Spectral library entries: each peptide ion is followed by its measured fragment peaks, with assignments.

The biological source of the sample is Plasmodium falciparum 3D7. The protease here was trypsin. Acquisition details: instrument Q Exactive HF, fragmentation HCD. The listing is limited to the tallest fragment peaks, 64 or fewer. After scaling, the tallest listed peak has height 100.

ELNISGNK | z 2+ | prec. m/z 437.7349
86.097;100 = imm. L/I
129.102;59 = y1-H2O
84.081;50 = imm. K-NH3
405.208;38 = y4
219.782;35
197.129;34
153.054;30
215.139;29 = a2
136.076;27
70.066;27
87.056;23 = imm. N
102.055;21 = a1
72.081;20
147.113;20 = y1
315.107;20
275.109;19
84.045;18 = imm. E-H2O
175.119;17
339.166;17 = b3-H2O
130.086;17 = y1-NH3
200.139;16
225.123;14 = b2-H2O
88.040;13
107.049;13
120.081;13
127.039;13
226.117;12
109.029;12
110.071;11
137.060;11
97.029;11
124.076;11
318.175;10 = y3
303.213;10
69.034;10
632.332;9 = y6
261.156;8 = y2
228.134;8
141.066;8
518.291;7 = y5
81.034;7
209.092;7
85.029;6
173.044;6
129.066;6
74.061;6
243.135;6 = b2
219.033;5
210.027;5
183.111;5
244.129;5 = y2-NH3
219.808;5
115.087;5
69.070;5
115.039;4
70.029;4
201.039;4
420.205;4
310.177;4
101.071;4
153.068;4
265.118;4
335.029;4
305.051;4
Conf.: firm, 99%

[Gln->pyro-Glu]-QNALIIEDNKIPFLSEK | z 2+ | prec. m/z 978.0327
720.392;100 = y6
410.202;88 = b4
297.118;52 = b3
382.207;51 = a4
523.287;35 = b5
363.186;25 = y3
1432.761;19 = y12
143.033;15
1319.679;13 = y11
833.481;12 = y7
201.039;11
147.112;11 = y1
1235.660;10 = b11
495.290;10 = a5
713.386;10
173.044;10
476.270;10 = y4
1075.604;9 = y9
600.299;9
702.385;8 = y6-H2O
199.180;8 = int(LI-CO)
358.213;8 = int(IPF)
1190.644;7 = y10
269.124;7 = a3
636.365;7 = b6
258.144;7 = y2-H2O
226.080;7 = b2
245.128;7 = int(PF)
217.133;6 = int(PF-CO)
583.272;6
189.039;5
136.075;5
716.881;5 = y12++
574.287;5 = int(PFLSE)
227.174;5 = int(LI)
582.285;5
623.336;4 = y5
957.493;4
445.241;4 = int(PFLS)
834.470;4
243.144;4 = int(NK)
826.453;4
276.154;4 = y2
1545.837;4 = y13
1191.630;4
1301.661;4 = y11-H2O
696.354;4
961.568;4 = y8
161.044;3
365.184;3
157.049;3
452.173;3
592.296;3
748.503;3
1415.748;3 = y12-NH3
695.374;3
556.273;3
323.133;3
341.145;3
167.070;3
155.034;3
1218.638;3 = b11-NH3
358.168;3 = int(DNK)
487.210;3 = int(EDNK)
Conf.: firm, 99%

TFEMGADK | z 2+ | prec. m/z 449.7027
221.129;100 = a2
120.081;74 = imm. F
86.097;24
74.061;20 = a1
262.140;18 = y2
390.199;18 = y4
249.124;17 = b2
129.103;17 = y1-H2O
147.113;17 = y1
521.240;17 = y5
650.283;16 = y6
84.082;16 = imm. K-NH3
101.072;13 = int(GA-CO)
632.271;11 = y6-H2O
70.066;11
136.076;10
177.102;10
130.087;10 = y1-NH3
110.072;9
480.196;9
176.107;8
84.045;8 = imm. E-H2O
219.937;7
72.082;7
277.119;6 = int(FE)
300.102;6 = int(EMG-H2O)
233.165;6
333.178;5 = y3
175.120;5
244.094;4 = int(GAD)
207.114;4
208.108;4
226.118;4
375.134;4 = int(MGAD)
209.092;4
347.168;4
235.145;4
104.053;4 = imm. M
244.128;4 = y2-H2O
102.056;4 = imm. E
87.056;4
278.619;4
722.323;3
243.081;3
233.096;3
343.144;3
115.051;3
158.096;3
797.354;3 = y7
219.964;3
203.119;3
452.200;3
107.050;3
462.184;3
201.125;3
318.113;3 = int(EMG)
371.140;3
231.115;2 = b2-H2O
129.066;2 = int(GA)
662.363;2
167.082;2
195.088;2
124.076;2
185.093;2
Conf.: firm, 99%

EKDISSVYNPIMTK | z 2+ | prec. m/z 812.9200
129.102;100 = y1-H2O
219.969;77
589.341;49 = y5
136.076;47 = imm. Y
240.134;45 = b2-H2O
592.310;32
373.173;31 = b3
1139.580;30 = y10
355.160;30 = b3-H2O
379.202;27 = y3
348.156;27
175.119;26
147.113;26 = y1
248.161;25 = y2
653.326;25
330.144;25
887.455;22
758.422;21
188.071;20
650.315;19
569.310;19
518.259;18 = y9-NH3++
120.081;17
233.129;17
866.443;17 = y7
1140.569;17
986.521;16
261.123;16
687.378;15
490.265;15
222.123;15
572.350;15
201.124;14
405.176;13
1367.676;13 = y12
483.223;13
258.145;13 = b2
1052.541;12 = y9
468.243;12 = b4-H2O
308.124;12
183.149;12
681.323;11
229.118;11
185.092;11
211.144;10
127.039;10
796.352;10
493.208;10
130.086;10 = y1-NH3
677.120;10
385.209;10
459.270;10
198.087;9
299.135;9
272.126;9
373.127;9
703.378;9 = y6
278.113;9
500.251;9
212.103;9
325.186;9 = int(NPI)
173.046;9
526.299;9
334.175;9
Conf.: firm, 99%

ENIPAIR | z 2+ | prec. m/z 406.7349
86.097;100 = imm. L/I
456.292;89 = y4
226.082;31 = b2-H2O
244.092;31 = b2
70.066;29 = imm. P
175.119;25 = y1
228.650;25 = y4++
84.045;18 = imm. E-H2O
359.239;17 = y3
219.515;15
129.102;13
169.097;13 = int(PA)
120.081;12
102.055;11 = a1
84.081;11
72.081;11
294.145;10
186.087;9
136.076;9
439.266;8 = y4-NH3
110.071;8
515.332;8
402.246;8
147.112;7
569.378;7 = y5
199.072;7
216.098;6 = a2
341.219;6
288.202;5 = y2
271.176;5 = y2-NH3
158.092;5 = y1-NH3
219.488;5
244.166;5
130.086;5
97.029;5
181.061;5
390.172;4
209.056;4
235.119;4
254.149;4
188.071;4
303.146;4
227.066;4 = b2-NH3
141.103;3 = int(PA-CO)
282.181;3 = int(IPA)
183.113;3
200.139;3
628.415;3
107.049;3
311.172;3
342.215;3 = y6++
69.070;3
199.180;3
157.133;3
112.087;3 = imm. R-NH3
256.132;3
115.087;2
376.153;2
157.061;2
127.087;2
289.161;2
141.065;2
166.087;2
225.092;2
Conf.: firm, 99%

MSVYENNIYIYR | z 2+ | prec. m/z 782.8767
136.076;100 = imm. Y
1247.605;80 = y9
1084.545;73 = y8
300.138;72 = b3-H2O
955.503;68 = y7
201.069;64 = b2-H2O
219.851;56
614.332;54 = y4
110.072;49
129.102;47
175.120;47 = y1
219.080;42 = b2
338.182;38 = y2
191.085;30 = a2
841.465;26 = y6
120.081;26
451.267;26 = y3
727.419;23 = y5
146.064;22
130.087;22
147.113;21
235.144;18 = int(VY-CO)
293.112;17 = int(YE)
246.156;17
321.156;16 = y2-NH3
169.098;16 = int(SV-H2O)
199.181;15
229.094;15 = int(NN)
141.103;15
318.148;15 = b3
159.113;14 = int(SV-CO)
1346.672;13 = y10
169.134;12
1067.515;12 = y8-NH3
265.119;12 = int(YE-CO)
938.465;11 = y7-NH3
342.177;11 = int(NNI)
1066.517;10
197.129;10
263.140;10 = int(VY)
1433.693;10 = y11
187.108;9 = int(SV)
277.155;9 = int(IY)
228.135;9 = int(NI)
159.092;9
244.093;9 = int(EN)
226.083;9 = int(EN-H2O)
200.140;9 = int(NI-CO)
187.144;9
957.491;8
212.104;8
476.225;8
617.256;8
634.279;7
158.093;7 = y1-NH3
116.071;7
201.124;7
453.211;7
779.365;7
471.222;7 = int(ENNI)
239.114;7
597.304;7 = y4-NH3
249.160;7 = int(IY-CO)
116.059;7
Conf.: firm, 99%